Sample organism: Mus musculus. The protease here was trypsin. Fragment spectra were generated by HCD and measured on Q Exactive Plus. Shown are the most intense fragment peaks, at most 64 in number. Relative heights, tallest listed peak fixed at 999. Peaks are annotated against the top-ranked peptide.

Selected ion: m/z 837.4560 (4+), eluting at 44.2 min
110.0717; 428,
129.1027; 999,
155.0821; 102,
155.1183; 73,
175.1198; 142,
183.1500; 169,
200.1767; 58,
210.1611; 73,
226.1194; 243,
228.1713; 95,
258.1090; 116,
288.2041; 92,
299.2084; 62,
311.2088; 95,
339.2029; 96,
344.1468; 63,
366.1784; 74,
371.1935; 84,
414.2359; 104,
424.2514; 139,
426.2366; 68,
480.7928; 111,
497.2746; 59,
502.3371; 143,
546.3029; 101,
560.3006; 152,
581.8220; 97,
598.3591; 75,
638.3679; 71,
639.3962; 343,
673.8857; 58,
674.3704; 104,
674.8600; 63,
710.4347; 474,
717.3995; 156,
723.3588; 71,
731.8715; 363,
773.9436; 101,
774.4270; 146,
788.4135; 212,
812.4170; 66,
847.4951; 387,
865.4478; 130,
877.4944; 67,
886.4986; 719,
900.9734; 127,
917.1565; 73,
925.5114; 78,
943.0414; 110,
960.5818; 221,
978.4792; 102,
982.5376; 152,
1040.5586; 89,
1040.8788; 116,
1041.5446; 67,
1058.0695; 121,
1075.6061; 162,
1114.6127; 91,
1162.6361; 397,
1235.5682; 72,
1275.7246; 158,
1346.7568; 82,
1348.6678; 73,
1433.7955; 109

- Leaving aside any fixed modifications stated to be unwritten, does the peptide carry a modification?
  Yes. The peptide carries the following: hydroxyisobutyrylation on K30.

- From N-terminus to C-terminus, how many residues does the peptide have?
  32 residues long.

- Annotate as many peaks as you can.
  175.1198 -> y1 +R; 288.2041 -> y2 +L; 502.3371 -> y3 +K(hib); 639.3962 -> y4 +H; 710.4347 -> y5 +A; 847.4951 -> y6 +H; 424.2514 -> y6++; 960.5818 -> y7 +L; 480.7928 -> y7++; 1075.6061 -> y8 +D; 1162.6361 -> y9 +S; 581.8220 -> y9++; 1275.7246 -> y10 +L; 638.3679 -> y10++; 1346.7568 -> y11 +A; 673.8857 -> y11++; 1433.7955 -> y12 +S; 717.3995 -> y12++; 773.9436 -> y13++ +L; 886.4986 -> y16++ +PGA; 943.0414 -> y17++ +L; 1058.0695 -> y19++ +DD; 1114.6127 -> y20++ +L; 917.1565 -> y26+++; 1040.5586 -> y30+++; 228.1713 -> b2 +KV; 299.2084 -> b3 +A; 414.2359 -> b4 +D; 598.3591 -> b6 +AL; 925.5114 -> b10; 982.5376 -> b11 +G; 560.3006 -> b12++ +H; 731.8715 -> b15++ +LDD; 788.4135 -> b16++ +L; 865.4478 -> b18++ +PG; 900.9734 -> b19++ +A; 877.4944 -> y16-H2O++; 210.1611 -> b2-H2O; 723.3588 -> b15-NH3++; 200.1767 -> a2; 155.0821 -> internal PG; 226.1194 -> internal PGA; 258.1090 -> internal ADA; 339.2029 -> internal LPGA; 344.1468 -> internal LDD; 366.1784 -> internal HLD; 371.1935 -> internal ADAL; 426.2366 -> internal PGALS; 497.2746 -> internal PGALSA; 110.0717 -> immonium H

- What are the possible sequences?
  KVADALANAAGHLDDLPGALSALSDLHAHK(hib)LR
Probability correct: 90%
Also possible: none

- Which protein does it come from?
  Alpha globin 1 (Hba-a1, Q91VB8), residues 62 to 93 (not unique: other genes encoding it, 5).

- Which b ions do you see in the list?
  b2, b3, b4, b6, b10, b11, b12, b15, b16, b18 and b19.